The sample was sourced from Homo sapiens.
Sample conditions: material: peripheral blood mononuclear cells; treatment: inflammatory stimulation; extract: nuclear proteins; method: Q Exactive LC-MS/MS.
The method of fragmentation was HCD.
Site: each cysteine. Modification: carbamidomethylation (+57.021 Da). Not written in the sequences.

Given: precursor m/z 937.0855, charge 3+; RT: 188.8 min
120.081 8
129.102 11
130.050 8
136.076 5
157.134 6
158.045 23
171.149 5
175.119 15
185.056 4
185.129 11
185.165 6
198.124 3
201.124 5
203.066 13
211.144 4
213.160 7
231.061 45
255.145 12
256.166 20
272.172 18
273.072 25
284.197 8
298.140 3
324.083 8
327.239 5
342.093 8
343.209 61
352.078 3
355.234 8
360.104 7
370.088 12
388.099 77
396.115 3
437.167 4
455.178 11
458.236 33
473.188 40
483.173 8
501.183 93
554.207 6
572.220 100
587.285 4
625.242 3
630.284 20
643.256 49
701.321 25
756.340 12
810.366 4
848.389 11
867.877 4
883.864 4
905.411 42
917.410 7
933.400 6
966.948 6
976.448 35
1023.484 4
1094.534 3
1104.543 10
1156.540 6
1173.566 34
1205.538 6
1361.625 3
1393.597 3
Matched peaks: {"y(1) +R": 175.12, "y(2) +P": 272.17, "y(3) +A": 343.21, "y(4) +D": 458.24, "y(6) +GD": 630.28, "y(7) +A": 701.32, "y(8) +F": 848.39, "y(9) +G": 905.41, "y(10) +A": 976.45, "y(11) +K": 1104.54, "b(1) +(+42.01)-D": 158.05, "b(2) +D": 273.07, "b(3) +D": 388.10, "b(17)^2": 917.41, "y(2)-17": 255.15, "b(3)-18": 370.09, "a(1)": 130.05, "a(3)": 360.10, "int. VL-28": 185.17, "int. DD-28": 203.07, "int. VL": 213.16, "int. DD": 231.06, "int. AVL": 284.20, "F immonium": 120.08}
Peptide call: (+42.01)-DDDTAVLVIDNGSGMCKAGFAGDDAPR - 99%
Modifications: acetylation on the N-terminus
Matched intensity: 50%
Bonds covered: 13 of 26
Order taken from the database: T4-C16, G22-D23